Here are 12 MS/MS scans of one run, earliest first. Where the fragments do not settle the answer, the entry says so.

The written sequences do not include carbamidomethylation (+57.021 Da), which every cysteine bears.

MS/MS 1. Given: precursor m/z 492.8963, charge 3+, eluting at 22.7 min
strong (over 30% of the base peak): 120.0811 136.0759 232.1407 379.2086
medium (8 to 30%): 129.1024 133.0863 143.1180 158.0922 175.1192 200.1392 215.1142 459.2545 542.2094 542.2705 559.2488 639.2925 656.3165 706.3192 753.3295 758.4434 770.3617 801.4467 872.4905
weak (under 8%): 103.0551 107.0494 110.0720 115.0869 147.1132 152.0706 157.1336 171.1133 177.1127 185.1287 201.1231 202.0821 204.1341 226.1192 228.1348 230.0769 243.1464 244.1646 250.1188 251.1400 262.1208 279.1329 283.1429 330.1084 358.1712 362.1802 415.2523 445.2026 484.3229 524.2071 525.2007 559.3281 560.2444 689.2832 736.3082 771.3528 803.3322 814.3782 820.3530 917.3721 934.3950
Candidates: {"KNDSNFNNYFGR as its M+1 isotope": 0.99}
Ion assignments: 120.0811: imm F, 136.0759: imm Y, 158.0922: y1-NH3, 175.1192: y1, 202.0821: SN internal, 215.1142: y2-NH3, 226.1192: b2-NH3, 230.0769: ND internal, 232.1407: y2, 243.1464: b2, 262.1208: NF internal, 358.1712: b3, 362.1802: y3-NH3, 379.2086: y3, 445.2026: b4, 542.2705: y4, 559.2488: b5, 639.2925: y5-NH3, 656.3165: y5, 689.2832: b6-NH3, 706.3192: b6, 753.3295: y6-NH3, 770.3617: y6, 803.3322: b7-NH3, 820.3530: b7, 917.3721: b8-NH3, 934.3950: b8

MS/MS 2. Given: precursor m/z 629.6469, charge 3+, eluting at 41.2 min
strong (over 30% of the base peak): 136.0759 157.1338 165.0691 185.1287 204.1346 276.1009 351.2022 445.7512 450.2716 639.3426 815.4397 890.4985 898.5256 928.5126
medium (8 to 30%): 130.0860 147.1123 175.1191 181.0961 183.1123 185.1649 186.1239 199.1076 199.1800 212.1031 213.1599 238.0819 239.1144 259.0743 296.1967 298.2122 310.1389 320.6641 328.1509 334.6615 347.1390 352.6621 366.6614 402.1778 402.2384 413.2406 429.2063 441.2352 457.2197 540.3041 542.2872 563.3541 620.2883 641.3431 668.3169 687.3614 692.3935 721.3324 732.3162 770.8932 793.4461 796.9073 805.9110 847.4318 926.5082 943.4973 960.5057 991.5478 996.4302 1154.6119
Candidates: {"M[+15.9949]QAFTHYTPTEIVFGK as its M+1 isotope": 0.99}
Ion assignments: 130.0860: y1-NH3, 136.0759: imm Y, 147.1123: y1, 181.0961: TP-H2O internal, 185.1649: IV-CO internal, 186.1239: y2-H2O, 199.1076: TP internal, 204.1346: y2, 212.1031: b2-CH4SO, 213.1599: IV internal, 239.1144: TH internal, 259.0743: b2-NH3, 276.1009: b2, 310.1389: PTE-H2O internal, 328.1509: PTE internal, 347.1390: b3, 351.2022: y3, 366.6614: b6++, 402.1778: THY internal, 441.2352: PTEI internal, 445.7512: y8++, 450.2716: y4, 457.2197: AFTH internal, 540.3041: PTEIV internal, 563.3541: y5, 668.3169: b6-CH4SO, 692.3935: y6, 732.3162: b6, 793.4461: y7, 796.9073: y14-H2O++, 805.9110: y14++, 890.4985: y8, 991.5478: y9, 996.4302: b8, 1154.6119: y10

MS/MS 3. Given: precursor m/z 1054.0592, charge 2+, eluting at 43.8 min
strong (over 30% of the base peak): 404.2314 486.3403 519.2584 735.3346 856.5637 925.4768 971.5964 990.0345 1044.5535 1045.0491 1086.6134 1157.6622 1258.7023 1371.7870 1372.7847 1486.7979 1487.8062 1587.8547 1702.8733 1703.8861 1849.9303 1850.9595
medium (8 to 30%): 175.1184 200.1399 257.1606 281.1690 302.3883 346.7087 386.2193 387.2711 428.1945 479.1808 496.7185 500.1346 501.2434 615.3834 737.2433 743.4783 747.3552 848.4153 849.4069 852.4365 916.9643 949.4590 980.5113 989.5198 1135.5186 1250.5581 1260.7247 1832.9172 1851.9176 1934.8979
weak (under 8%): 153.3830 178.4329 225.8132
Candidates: {"GAKFDTDLTADDLKEVIVR as its M+1 isotope": 0.99}
Ion assignments: 175.1184: y1, 200.1399: AK internal, 257.1606: b3, 386.2193: b4-H2O, 387.2711: y3, 404.2314: b4, 486.3403: y4, 501.2434: b5-H2O, 519.2584: b5, 615.3834: y5, 735.3346: b7, 743.4783: y6, 848.4153: b8, 856.5637: y7, 916.9643: b17++, 925.4768: y16++, 949.4590: b9, 971.5964: y8, 980.5113: y17-H2O++, 989.5198: y17++, 1044.5535: prec-H2O++, 1045.0491: prec-NH3++, 1086.6134: y9, 1135.5186: b11, 1157.6622: y10, 1250.5581: b12, 1258.7023: y11, 1371.7870: y12, 1372.7847: y12 iso1, 1486.7979: y13, 1487.8062: y13 iso1, 1587.8547: y14, 1702.8733: y15, 1703.8861: y15 iso1, 1832.9172: b17, 1849.9303: y16

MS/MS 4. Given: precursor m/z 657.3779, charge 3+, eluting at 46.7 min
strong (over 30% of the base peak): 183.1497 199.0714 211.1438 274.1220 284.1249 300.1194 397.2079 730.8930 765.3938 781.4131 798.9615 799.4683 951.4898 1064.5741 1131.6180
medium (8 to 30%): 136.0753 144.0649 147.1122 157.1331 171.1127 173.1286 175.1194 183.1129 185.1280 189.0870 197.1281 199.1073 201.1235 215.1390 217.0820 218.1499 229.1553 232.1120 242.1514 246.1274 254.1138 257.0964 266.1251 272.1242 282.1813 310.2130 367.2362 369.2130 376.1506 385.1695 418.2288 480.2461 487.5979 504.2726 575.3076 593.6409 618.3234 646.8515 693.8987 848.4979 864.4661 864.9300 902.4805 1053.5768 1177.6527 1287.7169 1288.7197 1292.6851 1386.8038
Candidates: {"ICVPIVGVTKEEIIAEAK as its M+1 isotope": 0.99}
Ion assignments: 147.1122: y1, 201.1235: y2-NH3, 218.1499: y2, 246.1274: a2, 254.1138: AEA-H2O internal, 272.1242: AEA internal, 274.1220: b2, 310.2130: VPI internal, 367.2362: PIVG internal, 418.2288: y4, 693.8987: y13++, 798.9615: y15++, 799.4683: y15++ iso1, 848.4979: y16++, 902.4805: y8, 1131.6180: y10, 1287.7169: y12, 1288.7197: y12 iso1

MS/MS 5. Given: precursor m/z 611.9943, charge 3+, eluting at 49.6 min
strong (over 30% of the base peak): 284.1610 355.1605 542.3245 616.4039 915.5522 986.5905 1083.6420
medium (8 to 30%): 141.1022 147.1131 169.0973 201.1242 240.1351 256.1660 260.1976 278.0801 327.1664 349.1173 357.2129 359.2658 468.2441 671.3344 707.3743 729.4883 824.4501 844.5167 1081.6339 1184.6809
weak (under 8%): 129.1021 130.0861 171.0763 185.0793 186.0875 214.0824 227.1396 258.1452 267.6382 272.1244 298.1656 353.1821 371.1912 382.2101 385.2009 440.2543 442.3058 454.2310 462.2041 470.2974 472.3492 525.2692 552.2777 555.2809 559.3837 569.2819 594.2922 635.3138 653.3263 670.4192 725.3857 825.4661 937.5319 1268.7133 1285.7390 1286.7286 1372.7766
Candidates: {"M[+31.9898]GGALSTTPAADLGSIVIK": 0.85, "something else": 0.15}
Ion assignments: 129.1021: y1-H2O, 130.0861: y1-NH3, 141.1022: PA-CO internal, 147.1131: y1, 169.0973: PA internal, 186.0875: GGA internal, 201.1242: LS internal, 240.1351: PAA internal, 258.1452: LGS internal, 260.1976: y2, 278.0801: b3, 349.1173: b4, 355.1605: PAAD internal, 357.2129: GSIV internal, 359.2658: y3, 371.1912: TTPA internal, 462.2041: b5, 468.2441: PAADL internal, 472.3492: y4, 525.2692: PAADLG internal, 542.3245: y11++, 559.3837: y5, 616.4039: y6, 729.4883: y7, 844.5167: y8, 915.5522: y9, 986.5905: y10, 1083.6420: y11, 1184.6809: y12, 1268.7133: y13-NH3, 1285.7390: y13, 1372.7766: y14

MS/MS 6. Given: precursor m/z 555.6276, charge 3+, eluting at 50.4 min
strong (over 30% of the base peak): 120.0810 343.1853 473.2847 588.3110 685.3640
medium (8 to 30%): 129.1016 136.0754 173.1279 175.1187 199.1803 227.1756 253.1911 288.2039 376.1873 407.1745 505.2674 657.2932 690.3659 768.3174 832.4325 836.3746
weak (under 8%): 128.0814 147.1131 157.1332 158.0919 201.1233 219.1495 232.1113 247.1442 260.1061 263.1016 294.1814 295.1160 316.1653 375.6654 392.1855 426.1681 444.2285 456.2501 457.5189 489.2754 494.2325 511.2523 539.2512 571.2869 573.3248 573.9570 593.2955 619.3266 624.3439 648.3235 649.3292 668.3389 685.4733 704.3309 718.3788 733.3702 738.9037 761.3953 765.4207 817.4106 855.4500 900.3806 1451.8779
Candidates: {"FVCVIAAAFPDGQIR as its M+1 isotope": 0.99}
Ion assignments: 120.0810: imm F, 158.0919: y1-NH3, 175.1187: y1, 219.1495: a2, 232.1113: VC-CO internal, 247.1442: b2, 260.1061: VC internal, 288.2039: y2, 316.1653: AFP internal, 343.1853: y6++, 407.1745: b3, 444.2285: CVIA internal, 473.2847: y4, 511.2523: PDGQI internal, 571.2869: y5-NH3, 588.3110: y5, 619.3266: b5, 668.3389: y6-NH3, 685.3640: y6, 690.3659: b6, 761.3953: b7, 832.4325: b8

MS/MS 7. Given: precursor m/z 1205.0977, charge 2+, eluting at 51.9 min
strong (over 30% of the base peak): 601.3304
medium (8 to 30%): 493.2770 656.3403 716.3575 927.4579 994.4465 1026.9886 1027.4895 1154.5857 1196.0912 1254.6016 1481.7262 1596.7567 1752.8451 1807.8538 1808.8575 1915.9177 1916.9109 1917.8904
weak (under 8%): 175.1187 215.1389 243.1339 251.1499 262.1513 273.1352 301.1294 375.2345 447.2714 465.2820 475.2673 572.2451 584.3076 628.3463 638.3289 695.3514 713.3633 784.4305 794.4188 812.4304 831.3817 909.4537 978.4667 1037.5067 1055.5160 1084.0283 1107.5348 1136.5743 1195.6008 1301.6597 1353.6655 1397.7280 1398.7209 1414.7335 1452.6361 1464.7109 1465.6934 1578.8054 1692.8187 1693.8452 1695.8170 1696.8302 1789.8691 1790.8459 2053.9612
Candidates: {"ELLHYGVDQVFLYDDPELSR as its M+1 isotope": 0.99}
Ion assignments: 175.1187: y1, 215.1389: a2, 243.1339: b2, 251.1499: LH internal, 262.1513: y2, 273.1352: HY-CO internal, 301.1294: HY internal, 375.2345: y3, 465.2820: a4, 475.2673: b4-H2O, 493.2770: b4, 584.3076: y5-NH3, 601.3304: y5, 628.3463: a5, 638.3289: b5-H2O, 656.3403: b5, 695.3514: b6-H2O, 713.3633: b6, 716.3575: y6, 784.4305: a7, 794.4188: b7-H2O, 812.4304: b7, 831.3817: y7, 909.4537: b8-H2O, 927.4579: b8, 994.4465: y8, 1026.9886: y17++, 1027.4895: y17++ iso1, 1037.5067: b9-H2O, 1055.5160: b9, 1107.5348: y9, 1136.5743: b10-H2O, 1154.5857: b10, 1254.6016: y10, 1301.6597: b11, 1353.6655: y11, 1414.7335: b12, 1464.7109: y12-NH3, 1481.7262: y12, 1596.7567: y13, 1692.8187: b14, 1695.8170: y14, 1696.8302: y14 iso1, 1752.8451: y15, 1807.8538: b15, 1808.8575: b15 iso1, 1915.9177: y16, 1916.9109: y16 iso1

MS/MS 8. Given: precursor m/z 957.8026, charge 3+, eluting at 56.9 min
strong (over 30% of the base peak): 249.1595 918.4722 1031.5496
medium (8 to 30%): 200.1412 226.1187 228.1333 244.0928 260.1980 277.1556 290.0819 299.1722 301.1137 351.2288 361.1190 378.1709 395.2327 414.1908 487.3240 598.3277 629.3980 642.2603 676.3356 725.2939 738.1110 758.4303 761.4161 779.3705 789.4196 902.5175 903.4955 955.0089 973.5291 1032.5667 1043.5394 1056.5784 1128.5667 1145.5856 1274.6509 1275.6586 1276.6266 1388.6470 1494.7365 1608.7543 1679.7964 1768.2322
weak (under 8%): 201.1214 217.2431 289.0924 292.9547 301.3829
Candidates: {"LYVDQGIIAGCAGGGYENICEAANILK as its M+2 isotope": 0.99}
Ion assignments: 200.1412: NI-CO internal, 228.1333: NI internal, 244.0928: DQ internal, 249.1595: a2, 260.1980: y2, 277.1556: b2, 290.0819: CE internal, 299.1722: QGI internal, 301.1137: DQG internal, 361.1190: CEA internal, 487.3240: y4, 629.3980: y6, 676.3356: b6, 758.4303: y7, 761.4161: a7, 789.4196: b7, 918.4722: y8, 973.5291: b9, 1031.5496: y9, 1128.5667: y10-NH3, 1145.5856: y10, 1274.6509: y11, 1275.6586: y11 iso1, 1494.7365: y13, 1608.7543: y15, 1679.7964: y16

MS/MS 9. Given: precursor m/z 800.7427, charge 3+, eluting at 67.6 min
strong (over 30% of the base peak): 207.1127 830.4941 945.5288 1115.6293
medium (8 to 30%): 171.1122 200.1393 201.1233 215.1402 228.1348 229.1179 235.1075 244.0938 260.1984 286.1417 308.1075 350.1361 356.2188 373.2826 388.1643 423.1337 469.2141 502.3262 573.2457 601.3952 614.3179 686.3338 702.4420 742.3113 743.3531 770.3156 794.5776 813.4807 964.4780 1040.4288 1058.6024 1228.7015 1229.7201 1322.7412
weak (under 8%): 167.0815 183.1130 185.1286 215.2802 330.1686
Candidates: {"AYDFCINSSLLGIDQTVELIK as its M+1 isotope": 0.65, "AYDFCIN[+0.9840]SSLLGIDQTVELIK": 0.35}
The 1 Da shift has two readings: isotope or deamidation.
Ion assignments (first sequence): 171.1122: LG internal, 183.1130: SL-H2O internal, 200.1393: IN-CO internal, 201.1233: SL internal, 207.1127: a2, 228.1348: IN internal, 229.1179: ID internal, 235.1075: b2, 244.0938: DQ internal, 260.1984: y2, 286.1417: GID internal, 308.1075: FC internal, 330.1686: TVE internal, 350.1361: b3, 356.2188: ELI internal, 373.2826: y3, 388.1643: CIN internal, 423.1337: DFC internal, 502.3262: y4, 601.3952: y5, 702.4420: y6, 770.3156: b6, 813.4807: y7-NH3, 830.4941: y7, 945.5288: y8, 1040.4288: b9-H2O, 1058.6024: y9, 1115.6293: y10, 1228.7015: y11

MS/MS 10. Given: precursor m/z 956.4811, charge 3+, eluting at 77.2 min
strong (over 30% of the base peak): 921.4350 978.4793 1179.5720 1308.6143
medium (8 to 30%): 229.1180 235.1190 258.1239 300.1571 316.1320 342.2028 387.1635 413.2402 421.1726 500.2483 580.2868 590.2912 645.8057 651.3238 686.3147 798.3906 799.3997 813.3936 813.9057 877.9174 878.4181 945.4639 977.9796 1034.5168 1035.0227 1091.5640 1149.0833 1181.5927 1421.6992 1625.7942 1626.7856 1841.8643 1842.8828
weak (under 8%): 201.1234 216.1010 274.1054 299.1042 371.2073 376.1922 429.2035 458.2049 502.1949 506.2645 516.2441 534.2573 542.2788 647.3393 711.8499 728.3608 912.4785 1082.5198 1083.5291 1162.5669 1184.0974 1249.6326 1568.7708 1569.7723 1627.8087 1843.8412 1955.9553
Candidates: {"IAWEADLLISEGFIEPHFFAGFSGGR as its M+1 isotope": 0.99}
Ion assignments: 201.1234: IS internal, 229.1180: DL internal, 235.1190: PH internal, 258.1239: AW internal, 274.1054: SEG internal, 300.1571: ADL internal, 316.1320: WE internal, 342.2028: DLL internal, 371.2073: b3, 376.1922: y4, 413.2402: ADLL internal, 421.1726: SEGF internal, 458.2049: AWEA internal, 500.2483: b4, 502.1949: WEAD internal, 580.2868: y6, 590.2912: y11++, 645.8057: y12-H2O++, 651.3238: y7, 686.3147: b6, 798.3906: y8, 799.3997: b7, 813.3936: y15++, 877.9174: y16++, 878.4181: y16++ iso1, 912.4785: b8, 921.4350: y17++, 945.4639: y9, 977.9796: y18++, 978.4793: y18++ iso1, 1034.5168: y19++, 1035.0227: b18++, 1082.5198: y10, 1083.5291: y10 iso1, 1179.5720: y11, 1184.0974: y22++, 1308.6143: y12, 1421.6992: y13, 1568.7708: y14, 1569.7723: y14 iso1, 1625.7942: y15, 1626.7856: y15 iso1, 1841.8643: y17, 1842.8828: y17 iso1

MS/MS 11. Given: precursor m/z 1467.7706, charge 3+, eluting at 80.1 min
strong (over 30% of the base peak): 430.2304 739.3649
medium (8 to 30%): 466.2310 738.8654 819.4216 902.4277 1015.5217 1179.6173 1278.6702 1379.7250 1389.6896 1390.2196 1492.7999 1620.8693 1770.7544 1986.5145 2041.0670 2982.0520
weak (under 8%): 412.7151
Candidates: {"ILGYDKENFVVTIQPGVLLNDLAEDAEKQGLLYPPDPGEK as its M+3 isotope": 0.45, "ILGYDKENFVVTIQPGVLLN[+0.9840]DLAEDAEKQGLLYPPDPGEK as its M+2 isotope": 0.35, "ILGYDKENFVVTIQPGVLLNDLAEDAEKQ[+0.9840]GLLYPPDPGEK as its M+2 isotope": 0.10}
The 1 Da shift has two readings: isotope or deamidation.
Ion assignments (first sequence): 430.2304: y4, 739.3649: y7, 819.4216: b7, 902.4277: y8, 1015.5217: y9, 1179.6173: b10, 1278.6702: b11, 1379.7250: b12, 1389.6896: y26++, 1492.7999: b13, 1620.8693: b14

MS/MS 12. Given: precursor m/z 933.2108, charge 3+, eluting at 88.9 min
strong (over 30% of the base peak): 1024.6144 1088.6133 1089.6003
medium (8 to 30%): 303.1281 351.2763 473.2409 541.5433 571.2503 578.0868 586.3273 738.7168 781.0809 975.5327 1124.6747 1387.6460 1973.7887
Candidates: {"ANHISPELLLPFVEIVPAGVVEIALR as its M+1 isotope": 0.60, "something else": 0.40}
Ion assignments: 473.2409: PFVE internal, 586.3273: PFVEI internal, 975.5327: b9, 1024.6144: y10, 1088.6133: b10, 1089.6003: b21-H2O++

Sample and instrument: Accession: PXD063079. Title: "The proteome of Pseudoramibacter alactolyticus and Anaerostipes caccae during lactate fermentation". Species listed for the study: Anaerostipes caccae and Pseudoramibacter alactolyticus. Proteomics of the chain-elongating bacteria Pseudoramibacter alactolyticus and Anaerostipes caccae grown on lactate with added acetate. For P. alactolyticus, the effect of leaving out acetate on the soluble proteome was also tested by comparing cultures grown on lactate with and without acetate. Conditions of this sample: material: cells; time: mid-exponential phase. The digestion used trypsin. Recorded with HCD fragmentation (instrument: Q Exactive).